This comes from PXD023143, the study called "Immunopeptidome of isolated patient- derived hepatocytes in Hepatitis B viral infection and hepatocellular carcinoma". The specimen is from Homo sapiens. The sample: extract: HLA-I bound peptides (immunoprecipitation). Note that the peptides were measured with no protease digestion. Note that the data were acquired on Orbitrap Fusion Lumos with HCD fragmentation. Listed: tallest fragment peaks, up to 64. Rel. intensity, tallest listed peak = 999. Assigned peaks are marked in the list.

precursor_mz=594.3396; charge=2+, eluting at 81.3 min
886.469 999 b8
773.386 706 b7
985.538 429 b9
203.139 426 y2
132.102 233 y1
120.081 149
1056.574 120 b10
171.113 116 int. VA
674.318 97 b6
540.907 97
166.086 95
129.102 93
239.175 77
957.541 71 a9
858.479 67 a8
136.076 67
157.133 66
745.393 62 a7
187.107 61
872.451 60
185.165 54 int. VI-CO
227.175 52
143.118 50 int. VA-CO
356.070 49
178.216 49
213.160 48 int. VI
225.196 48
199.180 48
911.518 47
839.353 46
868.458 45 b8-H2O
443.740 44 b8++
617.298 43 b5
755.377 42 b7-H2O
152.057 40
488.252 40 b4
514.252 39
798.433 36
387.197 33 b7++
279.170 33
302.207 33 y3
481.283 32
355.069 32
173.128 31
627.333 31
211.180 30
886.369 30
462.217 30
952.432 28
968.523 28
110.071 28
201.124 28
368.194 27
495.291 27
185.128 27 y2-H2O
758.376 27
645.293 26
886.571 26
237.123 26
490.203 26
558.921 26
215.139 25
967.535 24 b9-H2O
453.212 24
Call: KMLDEGVIVAL (high)
PTMs: none | Formula: C53H94N12O16S | Monoisotopic mass: 1186.6631 Da | Cleavages seen: 7 of 10